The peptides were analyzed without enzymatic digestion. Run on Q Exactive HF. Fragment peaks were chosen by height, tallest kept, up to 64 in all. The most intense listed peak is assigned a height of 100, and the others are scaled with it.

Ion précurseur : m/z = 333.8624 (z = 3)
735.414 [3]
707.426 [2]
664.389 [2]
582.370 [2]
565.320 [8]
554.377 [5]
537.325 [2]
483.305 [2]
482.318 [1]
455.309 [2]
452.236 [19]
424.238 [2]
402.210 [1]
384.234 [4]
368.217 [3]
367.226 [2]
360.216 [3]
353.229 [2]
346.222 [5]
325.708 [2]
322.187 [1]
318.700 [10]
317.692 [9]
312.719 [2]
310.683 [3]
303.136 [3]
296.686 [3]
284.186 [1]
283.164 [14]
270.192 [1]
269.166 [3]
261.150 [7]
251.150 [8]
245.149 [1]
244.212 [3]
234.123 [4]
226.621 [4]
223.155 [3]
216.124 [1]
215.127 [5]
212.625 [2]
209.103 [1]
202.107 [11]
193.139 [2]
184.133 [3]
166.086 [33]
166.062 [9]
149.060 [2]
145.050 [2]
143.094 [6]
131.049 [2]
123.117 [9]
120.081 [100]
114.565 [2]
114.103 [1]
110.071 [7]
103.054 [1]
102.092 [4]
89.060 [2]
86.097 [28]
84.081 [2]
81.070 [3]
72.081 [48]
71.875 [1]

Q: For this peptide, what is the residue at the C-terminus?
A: That is phenylalanine (F).

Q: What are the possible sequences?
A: SRAHLVAVF (prob. 0.98)

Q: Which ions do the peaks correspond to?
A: y1 +F 166.086; b4 452.236; b4^2 226.621; b5 +L 565.320; b5^2 283.164; b6 +V 664.389; b7^2 +A 368.217; a5 537.325; int(AH) 209.103; int(HL-28) 223.155; int(HL) 251.150; int(AHL) 322.187; imm. V 72.081; imm. L/I 86.097; imm. H 110.071; imm. F 120.081

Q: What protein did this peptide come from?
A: Annexin A11 (ANXA11, P50995), residues 387 to 395.